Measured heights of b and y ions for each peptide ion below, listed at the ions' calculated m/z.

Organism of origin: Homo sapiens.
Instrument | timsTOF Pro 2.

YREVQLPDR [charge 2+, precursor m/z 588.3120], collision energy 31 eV
1. 320.172: 100 (b2)
2. 500.283: 72 (y4)
3. 548.283: 83 (b4)
4. 676.341: 53 (b5)
5. 727.410: 53 (y6)
6. 789.425: 76 (b6)
7. 856.452: 69 (y7)
8. 1001.505: 64 (b8)

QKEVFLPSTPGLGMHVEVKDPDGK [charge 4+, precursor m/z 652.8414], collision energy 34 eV
1. 373.216: 19 (b6^2)
2. 416.214: 64 (y4)
3. 421.742: 45 (b7^2)
4. 531.241: 47 (y5)
5. 632.340: 88 (b5)
6. 659.336: 77 (y6)
7. 712.864: 100 (y13^2)
8. 741.375: 83 (y14^2)
9. 745.424: 51 (b6)
10. 758.404: 31 (y7)
11. 789.901: 74 (y15^2)
12. 840.425: 54 (y16^2)
13. 883.941: 97 (y17^2)
14. 887.447: 43 (y8)
15. 929.509: 46 (b8)
16. 932.467: 98 (y18^2)
17. 986.515: 39 (y9)
18. 1123.574: 45 (y10)

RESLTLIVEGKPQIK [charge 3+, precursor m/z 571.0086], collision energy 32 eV
1. 260.197: 22 (y2)
2. 294.161: 29 (b5^2)
3. 350.703: 14 (b6^2)
4. 373.183: 30 (b3)
5. 388.255: 15 (y3)
6. 400.237: 35 (y7^2)
7. 485.308: 81 (y4)
8. 486.267: 43 (b4)
9. 506.314: 33 (y9^2)
10. 587.315: 24 (b5)
11. 613.403: 14 (y5)
12. 670.425: 37 (y6)
13. 700.399: 100 (b6)
14. 726.414: 33 (b13^2)
15. 782.956: 32 (b14^2)
16. 799.467: 71 (y7)
17. 813.483: 73 (b7)
18. 898.536: 45 (y8)
19. 912.551: 31 (b8)
20. 1011.620: 23 (y9)
21. 1041.594: 23 (b9)
22. 1098.615: 37 (b10)
23. 1124.704: 7 (y10)
24. 1226.710: 19 (b11)

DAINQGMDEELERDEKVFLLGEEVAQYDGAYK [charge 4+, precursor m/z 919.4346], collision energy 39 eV
1. 300.155: 81 (b3)
2. 414.198: 35 (b4)
3. 458.214: 78 (y8^2)
4. 553.262: 100 (y5)
5. 716.325: 57 (y6)
6. 915.421: 95 (y8)
7. 1329.596: 71 (y12)

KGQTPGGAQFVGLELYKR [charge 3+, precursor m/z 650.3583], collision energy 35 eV
1. 285.156: 100 (b6^2)
2. 415.230: 63 (b4)
3. 466.277: 70 (y3)
4. 512.283: 61 (b5)
5. 579.361: 37 (y4)
6. 621.336: 82 (b13^2)
7. 685.857: 73 (b14^2)
8. 697.363: 63 (b8)
9. 708.404: 38 (y5)
10. 825.421: 74 (b9)
11. 878.509: 33 (y7)
12. 882.476: 47 (y16^2)
13. 972.490: 32 (b10)
14. 977.578: 39 (y8)
15. 1124.646: 13 (y9)
16. 1128.580: 65 (b12)